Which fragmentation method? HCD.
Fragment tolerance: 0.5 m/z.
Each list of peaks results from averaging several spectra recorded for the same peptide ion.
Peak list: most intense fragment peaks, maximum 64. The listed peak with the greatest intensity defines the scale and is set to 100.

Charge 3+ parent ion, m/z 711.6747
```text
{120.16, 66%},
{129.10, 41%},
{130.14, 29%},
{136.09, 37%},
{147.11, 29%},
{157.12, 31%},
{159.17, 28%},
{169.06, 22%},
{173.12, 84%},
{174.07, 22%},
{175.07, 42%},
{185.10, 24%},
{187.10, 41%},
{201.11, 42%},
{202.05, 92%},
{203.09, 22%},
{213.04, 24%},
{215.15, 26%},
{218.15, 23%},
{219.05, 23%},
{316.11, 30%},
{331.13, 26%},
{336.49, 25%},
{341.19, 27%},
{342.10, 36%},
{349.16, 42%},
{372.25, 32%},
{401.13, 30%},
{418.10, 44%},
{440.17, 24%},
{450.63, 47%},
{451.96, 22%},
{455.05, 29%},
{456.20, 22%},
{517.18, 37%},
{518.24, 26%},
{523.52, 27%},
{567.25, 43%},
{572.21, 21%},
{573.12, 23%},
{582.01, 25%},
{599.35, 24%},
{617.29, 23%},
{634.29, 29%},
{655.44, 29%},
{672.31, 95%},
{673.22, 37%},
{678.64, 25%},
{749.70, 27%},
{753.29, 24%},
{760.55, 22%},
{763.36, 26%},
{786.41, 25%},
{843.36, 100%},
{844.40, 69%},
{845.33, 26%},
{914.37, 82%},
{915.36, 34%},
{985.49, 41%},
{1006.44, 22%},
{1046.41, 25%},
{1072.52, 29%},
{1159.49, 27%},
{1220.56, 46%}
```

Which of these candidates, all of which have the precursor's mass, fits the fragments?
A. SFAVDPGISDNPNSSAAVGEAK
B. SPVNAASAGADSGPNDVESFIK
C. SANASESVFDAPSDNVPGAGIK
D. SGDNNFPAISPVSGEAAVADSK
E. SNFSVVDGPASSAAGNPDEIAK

SNFSVVDGPASSAAGNPDEIAK, labeled E. A count of matched b and y ions gives 7 for A, 3 for B, 3 for C, 6 for D and 15 for E.

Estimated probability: 99%
Peak identities: 120.16 (F immonium), 129.10 (y1-H2O), 147.11 (y1), 185.10 (b2-NH3), 201.11 (y2-NH3), 202.05 (b2), 218.15 (y2), 331.13 (y3 or b3-H2O), 349.16 (b3), 418.10 (b4-H2O), 517.18 (b5-H2O), 617.29 (b6-NH3), 634.29 (b6), 655.44 (y14-H2O^2+), 672.31 (y6), 673.22 (y6 isotope), 786.41 (y7), 843.36 (y8), 844.40 (y8 isotope), 914.37 (y9), 915.36 (y9 isotope), 985.49 (y10), 1072.52 (y11), 1159.49 (y12)